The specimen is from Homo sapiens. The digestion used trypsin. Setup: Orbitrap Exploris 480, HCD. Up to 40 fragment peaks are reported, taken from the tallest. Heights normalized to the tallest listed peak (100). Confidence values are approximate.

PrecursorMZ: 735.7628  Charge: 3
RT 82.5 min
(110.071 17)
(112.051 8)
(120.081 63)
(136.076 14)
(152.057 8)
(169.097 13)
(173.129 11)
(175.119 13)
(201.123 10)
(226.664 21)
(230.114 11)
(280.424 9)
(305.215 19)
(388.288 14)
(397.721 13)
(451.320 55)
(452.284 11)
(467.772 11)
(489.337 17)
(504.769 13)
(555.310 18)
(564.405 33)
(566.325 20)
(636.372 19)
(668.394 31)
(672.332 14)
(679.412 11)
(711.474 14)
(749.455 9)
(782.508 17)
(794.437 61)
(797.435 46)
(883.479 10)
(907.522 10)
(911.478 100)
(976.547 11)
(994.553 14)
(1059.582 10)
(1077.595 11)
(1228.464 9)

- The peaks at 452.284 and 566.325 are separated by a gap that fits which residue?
  For a gap of 114.041, the match is asparagine (N), with residue mass 114.043.

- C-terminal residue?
  That is lysine (K).

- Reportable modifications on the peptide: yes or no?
  Reportable modification: yes; a TMTpro tag on the N-terminus and a TMTpro tag on K14.

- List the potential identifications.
  (tmtpro)-FNLDLSTVTQAFLK(tmtpro)
Match probability: 99%

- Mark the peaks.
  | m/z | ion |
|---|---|
| 120.08 | imm. F |
| 173.13 | internal LS-CO |
| 201.12 | internal LS |
| 230.11 | internal TQ |
| 305.22 | whole tag |
| 451.32 | y1 |
| 452.28 | b1 |
| 564.41 | y2 |
| 566.33 | b2 |
| 679.41 | b3 |
| 711.47 | y3 |
| 782.51 | y4 |
| 794.44 | b4 |
| 907.52 | b5 |
| 976.55 | b6-H2O |
| 994.55 | b6 |
| 1077.60 | b7-H2O |